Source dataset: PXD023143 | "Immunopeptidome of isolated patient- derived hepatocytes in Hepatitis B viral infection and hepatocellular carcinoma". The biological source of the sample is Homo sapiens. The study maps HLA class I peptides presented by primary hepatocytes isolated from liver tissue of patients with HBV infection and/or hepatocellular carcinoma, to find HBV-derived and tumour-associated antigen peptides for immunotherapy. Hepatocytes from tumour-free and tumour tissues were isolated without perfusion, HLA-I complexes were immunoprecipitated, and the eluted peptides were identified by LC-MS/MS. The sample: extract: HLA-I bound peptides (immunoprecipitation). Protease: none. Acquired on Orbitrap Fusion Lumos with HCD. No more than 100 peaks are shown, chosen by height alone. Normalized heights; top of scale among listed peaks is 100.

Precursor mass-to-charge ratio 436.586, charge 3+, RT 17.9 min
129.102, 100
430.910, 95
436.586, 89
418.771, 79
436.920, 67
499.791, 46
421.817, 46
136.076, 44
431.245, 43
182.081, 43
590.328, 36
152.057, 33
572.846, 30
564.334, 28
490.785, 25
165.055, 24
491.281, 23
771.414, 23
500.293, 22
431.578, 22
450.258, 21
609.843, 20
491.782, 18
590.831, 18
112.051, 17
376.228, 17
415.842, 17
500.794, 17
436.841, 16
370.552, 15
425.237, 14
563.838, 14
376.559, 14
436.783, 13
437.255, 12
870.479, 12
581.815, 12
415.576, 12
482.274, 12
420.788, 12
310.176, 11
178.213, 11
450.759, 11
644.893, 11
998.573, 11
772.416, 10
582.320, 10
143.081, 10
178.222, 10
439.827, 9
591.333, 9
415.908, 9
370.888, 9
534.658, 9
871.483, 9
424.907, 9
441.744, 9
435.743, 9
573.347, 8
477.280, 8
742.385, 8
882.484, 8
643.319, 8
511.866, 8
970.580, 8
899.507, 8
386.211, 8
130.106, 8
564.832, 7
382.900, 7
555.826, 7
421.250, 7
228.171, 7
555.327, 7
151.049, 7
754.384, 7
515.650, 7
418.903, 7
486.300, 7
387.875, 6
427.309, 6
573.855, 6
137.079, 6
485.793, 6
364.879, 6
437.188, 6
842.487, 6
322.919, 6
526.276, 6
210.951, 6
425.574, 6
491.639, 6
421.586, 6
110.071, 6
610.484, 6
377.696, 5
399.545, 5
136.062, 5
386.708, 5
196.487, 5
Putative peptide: KKRENDKVKY - 99%
PTMs: none
Formula: C57H98N18O17
Monoisotopic mass: 1306.7357 Da
Explained intensity: 56%
Bonds covered: 6 of 9
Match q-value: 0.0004
From protein: DCC-interacting protein 13-alpha (APPL1, Q9UKG1)
Protein's organism: Homo sapiens
Precursor neutral mass: 1306.736 Da
Order not shown by the fragments: R3-D6
Annotated peaks: 129.102: b2++; 136.076: imm Y; 137.079: imm Y iso1; 182.081: y1; 228.171: int. KV; 310.176: y2; 377.696: b6-NH3++; 386.211: b6++; 430.910: p-NH3+++; 431.245: p-NH3+++ iso1; 431.578: p-NH3+++ iso2; 436.586: p+++; 436.920: p+++ iso1; 437.255: p+++ iso2; 441.744: b7-NH3++; 450.258: b7++; 450.759: b7++ iso1; 490.785: b8-H2O++; 491.281: b8-NH3++; 491.782: b8-NH3++ iso1; 499.791: b8++; 500.293: b8++ iso1; 500.794: b8++ iso2; 526.276: y8++; 555.327: b9-NH3++; 555.826: b9-NH3++ iso1; 563.838: b9++; 581.815: y9-NH3++; 582.320: y9-NH3++ iso1; 590.328: y9++; 590.831: y9++ iso1; 591.333: y9++ iso2; 754.384: b6-NH3; 771.414: b6; 772.416: b6 iso1; 882.484: b7-NH3; 899.507: b7; 970.580: a8; 998.573: b8